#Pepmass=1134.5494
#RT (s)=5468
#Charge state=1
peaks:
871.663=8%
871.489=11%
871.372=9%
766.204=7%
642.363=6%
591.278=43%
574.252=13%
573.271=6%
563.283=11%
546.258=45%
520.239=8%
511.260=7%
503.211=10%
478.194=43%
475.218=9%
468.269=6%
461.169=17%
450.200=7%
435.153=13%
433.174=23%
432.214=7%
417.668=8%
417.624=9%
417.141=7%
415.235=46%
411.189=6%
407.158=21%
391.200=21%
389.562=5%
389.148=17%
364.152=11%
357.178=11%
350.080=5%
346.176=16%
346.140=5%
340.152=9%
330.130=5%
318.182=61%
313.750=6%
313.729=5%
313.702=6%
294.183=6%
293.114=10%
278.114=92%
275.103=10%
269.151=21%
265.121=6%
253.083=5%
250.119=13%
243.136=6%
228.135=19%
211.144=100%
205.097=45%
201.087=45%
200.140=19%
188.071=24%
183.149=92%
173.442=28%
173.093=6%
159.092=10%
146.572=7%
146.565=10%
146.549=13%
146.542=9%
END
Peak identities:
159.092	imm W
173.093	a2
201.087	b2
205.097	y1
318.182	y2
357.178	int(NIE)
364.152	b3
389.148	int(EYN-H2O)
391.200	int(YNI)
407.158	int(EYN)
415.235	y3
450.200	a4
461.169	b4-NH3
478.194	b4
520.239	int(EYNI)
563.283	a5
573.271	b5-H2O
574.252	b5-NH3
591.278	b5
Likeliest peptide: AEYNIEPLW - 0.99
Molecular formula: C54H75N11O16
Precursor mass error: +2.5 ppm
Matched intensity: 37%
Cleavages seen: 7 of 8
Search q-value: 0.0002
From protein: Disintegrin and metalloproteinase domain-containing protein 17 (ADAM17, P78536)
Residues: 145-153
Species: Homo sapiens
Precursor neutral mass: 1133.542 Da

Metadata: Sample organism: Homo sapiens. HLA class I immunopeptidome of a patient-derived epithelioid mesothelioma cell line, explored to find candidate tumor antigens (cancer testis antigens, endogenous retrovirus-derived and modified peptides) for vaccines. HLA-I peptides were immunoprecipitated from one cell line and fractionated into 10 pooled RP-HPLC fractions, each analysed by LC-MS/MS. Digestion enzyme: none used. What were the spectra measured on? Orbitrap Fusion.